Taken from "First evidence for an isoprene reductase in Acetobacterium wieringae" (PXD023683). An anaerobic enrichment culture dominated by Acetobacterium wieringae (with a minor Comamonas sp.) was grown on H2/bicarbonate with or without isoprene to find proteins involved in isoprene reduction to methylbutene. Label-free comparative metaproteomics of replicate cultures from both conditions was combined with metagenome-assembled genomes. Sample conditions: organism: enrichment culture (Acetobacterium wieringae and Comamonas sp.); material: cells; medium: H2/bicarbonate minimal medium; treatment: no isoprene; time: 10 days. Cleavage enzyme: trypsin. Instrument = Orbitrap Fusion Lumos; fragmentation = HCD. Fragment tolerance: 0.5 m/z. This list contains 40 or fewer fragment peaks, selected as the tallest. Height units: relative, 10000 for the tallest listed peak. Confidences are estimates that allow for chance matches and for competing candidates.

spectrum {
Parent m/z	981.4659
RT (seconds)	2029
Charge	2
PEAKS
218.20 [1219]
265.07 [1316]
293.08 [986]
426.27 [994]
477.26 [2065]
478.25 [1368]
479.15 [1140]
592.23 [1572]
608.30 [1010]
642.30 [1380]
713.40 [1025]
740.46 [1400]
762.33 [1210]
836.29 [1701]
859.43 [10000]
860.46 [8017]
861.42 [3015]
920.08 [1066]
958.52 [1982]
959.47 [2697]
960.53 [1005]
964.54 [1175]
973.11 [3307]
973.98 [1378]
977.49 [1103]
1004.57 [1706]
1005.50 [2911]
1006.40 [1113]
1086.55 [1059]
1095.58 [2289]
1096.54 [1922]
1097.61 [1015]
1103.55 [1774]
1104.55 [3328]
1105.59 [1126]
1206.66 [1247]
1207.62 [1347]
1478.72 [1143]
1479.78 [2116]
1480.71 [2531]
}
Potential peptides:
1) EYFDALQHVPAVDGSDAK [probable]
Formula: C87H128N22O30 | Matched intensity: 39% | Backbone bonds with an ion: 8 of 17 | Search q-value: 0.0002 | Neutral mass: 1960.917 Da
Peak labels:
ion	m/z
y9	859.43
y11	1095.58
y5	477.26
y10	958.52
y11 iso1	1096.54
b9	1103.55
b8	1004.57
y6	592.23
a2	265.07
y12-NH3	1206.66
y2	218.20
y8	762.33
b9-NH3	1086.55
b5-H2O	608.30
b2	293.08